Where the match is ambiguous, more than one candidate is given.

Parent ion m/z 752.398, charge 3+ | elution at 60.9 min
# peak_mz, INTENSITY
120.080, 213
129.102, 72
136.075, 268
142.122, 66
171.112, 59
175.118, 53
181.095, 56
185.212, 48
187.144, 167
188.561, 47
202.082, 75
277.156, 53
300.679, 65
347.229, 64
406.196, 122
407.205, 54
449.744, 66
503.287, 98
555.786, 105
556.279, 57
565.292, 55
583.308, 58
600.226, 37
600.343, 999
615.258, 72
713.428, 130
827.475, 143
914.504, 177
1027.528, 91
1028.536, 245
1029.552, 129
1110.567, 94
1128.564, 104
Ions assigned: y1 +R 175.118; y4 +TNL 503.287; y5 +P 600.343; y5++ 300.679; y6 +I 713.428; y7 +N 827.475; y8 +S 914.504; y9 +N 1028.536; b7++ 449.744; b8 +E 1027.528; b9 +T 1128.564; b9-H2O 1110.567; b9-H2O++ 555.786; b9-NH3++ 556.279; int(NS) 202.082; int(LY) 277.156; imm(Y) 136.075
Rank 1: KHQLYIDETVNSNIPTNLR
Certainty: firm, 99%
Elemental formula: C98H159N29O32
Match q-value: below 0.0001
From protein: Fibrinogen beta chain (FGB, P02675)
Position in protein: 178-196
Species: Homo sapiens
Neutral mass: 2254.172 Da
Order not shown by the fragments: K1-D7, T16-L18

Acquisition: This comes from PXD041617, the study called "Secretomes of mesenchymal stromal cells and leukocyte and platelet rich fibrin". organism=Homo sapiens. Conditioned media (48 h supplement-free culture or L-PRF), 3 kDa ultrafiltration, BCA assay, 10 µg protein trypsin digested; 0.5 µg peptides on Ultimate 3000 nano-LC with Orbitrap Exploris 480, label-free quantitation. The sample: material: L-PRF conditioned medium; extract: conditioned medium, 3 kDa ultrafiltration. Digestion enzyme: trypsin. Peptide fragmentation: HCD.